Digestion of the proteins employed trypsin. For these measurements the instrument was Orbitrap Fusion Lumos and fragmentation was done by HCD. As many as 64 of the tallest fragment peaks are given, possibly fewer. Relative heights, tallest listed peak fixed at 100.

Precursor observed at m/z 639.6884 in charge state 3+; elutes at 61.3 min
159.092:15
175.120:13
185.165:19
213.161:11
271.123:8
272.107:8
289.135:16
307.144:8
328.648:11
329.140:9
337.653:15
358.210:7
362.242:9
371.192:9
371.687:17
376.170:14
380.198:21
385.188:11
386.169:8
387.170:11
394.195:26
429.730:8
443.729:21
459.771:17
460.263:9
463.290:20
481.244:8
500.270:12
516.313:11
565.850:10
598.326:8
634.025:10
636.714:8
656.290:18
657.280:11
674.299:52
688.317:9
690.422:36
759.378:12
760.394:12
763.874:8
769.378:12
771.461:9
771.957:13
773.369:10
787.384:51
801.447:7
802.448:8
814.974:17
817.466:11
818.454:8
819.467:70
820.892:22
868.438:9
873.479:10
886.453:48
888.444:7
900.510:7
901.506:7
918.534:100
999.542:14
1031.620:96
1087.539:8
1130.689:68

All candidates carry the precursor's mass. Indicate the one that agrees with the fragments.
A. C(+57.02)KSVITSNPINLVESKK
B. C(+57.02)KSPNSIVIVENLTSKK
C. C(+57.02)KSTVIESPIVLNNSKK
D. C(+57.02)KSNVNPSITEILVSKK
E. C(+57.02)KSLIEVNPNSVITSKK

(B)

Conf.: secure
What each peak is:
362.242 → y3+ +SKK
463.290 → y4+ +T
690.422 → y6+ +NL
819.467 → y7+ +E
918.534 → y8+ +V
459.771 → y8++
1031.620 → y9+ +I
516.313 → y9++
1130.689 → y10+ +V
565.850 → y10++
771.461 → y14++
814.974 → y15++ +S
289.135 → b2+ +C(+57.02)K
376.170 → b3+ +S
674.299 → b6+ +PNS
337.653 → b6++
787.384 → b7+ +I
394.195 → b7++
886.453 → b8+ +V
443.729 → b8++
999.542 → b9+ +I
500.270 → b9++
801.447 → y7-H2O+
901.506 → y8-NH3+
271.123 → b2-H2O+
272.107 → b2-NH3+
656.290 → b6-H2O+
657.280 → b6-NH3+
328.648 → b6-H2O++
329.140 → b6-NH3++
769.378 → b7-H2O+
385.188 → b7-H2O++
868.438 → b8-H2O+
634.025 → p-NH3+++
185.165 → IV-CO internal
213.161 → IV internal
386.169 → SPNS internal
771.957 → y14++ M+1